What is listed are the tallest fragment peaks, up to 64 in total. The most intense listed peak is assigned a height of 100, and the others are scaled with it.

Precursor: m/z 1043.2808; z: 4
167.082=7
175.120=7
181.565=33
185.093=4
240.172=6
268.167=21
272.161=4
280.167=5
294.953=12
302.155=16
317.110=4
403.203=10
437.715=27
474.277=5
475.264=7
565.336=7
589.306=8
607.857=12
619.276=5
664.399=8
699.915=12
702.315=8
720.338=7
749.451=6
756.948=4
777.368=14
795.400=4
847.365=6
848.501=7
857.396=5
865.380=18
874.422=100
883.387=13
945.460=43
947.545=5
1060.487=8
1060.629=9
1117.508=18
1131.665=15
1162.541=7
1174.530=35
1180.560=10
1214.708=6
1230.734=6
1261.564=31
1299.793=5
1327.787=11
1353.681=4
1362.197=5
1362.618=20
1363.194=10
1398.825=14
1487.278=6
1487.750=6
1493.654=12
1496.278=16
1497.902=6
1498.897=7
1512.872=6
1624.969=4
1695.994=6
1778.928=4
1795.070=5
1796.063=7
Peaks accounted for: 175.12 = y1; 475.26 = y4; 589.31 = y5; 777.37 = y7; 874.42 = y8; 437.72 = y8++; 945.46 = y9; 1060.49 = y10; 1117.51 = y11; 1174.53 = y12; 1261.56 = y13; 1362.62 = y14; 1493.65 = y15; 1362.20 = y26++; 302.16 = b2; 403.20 = b3; 619.28 = b5; 883.39 = b7; 1180.56 = b10; 857.40 = y8-NH3; 1353.68 = y26-NH3++; 702.32 = b6-H2O; 865.38 = b7-H2O; 1162.54 = b10-H2O; 167.08 = internal-PS-H2O; 185.09 = internal-PS; 240.17 = internal-PK[Acetyl]-CO; 268.17 = internal-PK[Acetyl]; 272.16 = internal-K[Acetyl]T; 317.11 = internal-SGGD; 565.34 = internal-PSLPK[Acetyl]
Peptide: MK[Acetyl]TTDTYPSLPK[Acetyl]PLNRPQK[Acetyl]AIAVMTSGGDAPGMNSNVR
Estimated probability: 0.85
Alternative assignments: something unlisted (confidence 0.15)
Modified residues: acetylation on K2, acetylation on K12 and acetylation on K19 | Molecular formula: C178H293N51O58S3 | Theoretical neutral mass: 4169.0708 Da | Cleavages seen: 18 of 37 | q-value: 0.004 | From protein: ATP-dependent 6-phosphofructokinase subunit beta (PFK2, P16862) | Location: 179-216 | Species: Saccharomyces cerevisiae | Precursor neutral mass: 4169.094 Da

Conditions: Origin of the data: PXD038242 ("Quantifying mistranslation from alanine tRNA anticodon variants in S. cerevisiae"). The sample analysed here came from Saccharomyces cerevisiae. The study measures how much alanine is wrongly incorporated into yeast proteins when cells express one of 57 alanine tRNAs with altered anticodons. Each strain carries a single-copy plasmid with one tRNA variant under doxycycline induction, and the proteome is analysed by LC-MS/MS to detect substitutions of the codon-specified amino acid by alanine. Recorded for this sample: material: cells; medium: medium lacking leucine and uracil. Proteins were cut into peptides with trypsin. MS/MS on Orbitrap Eclipse, fragmentation by HCD.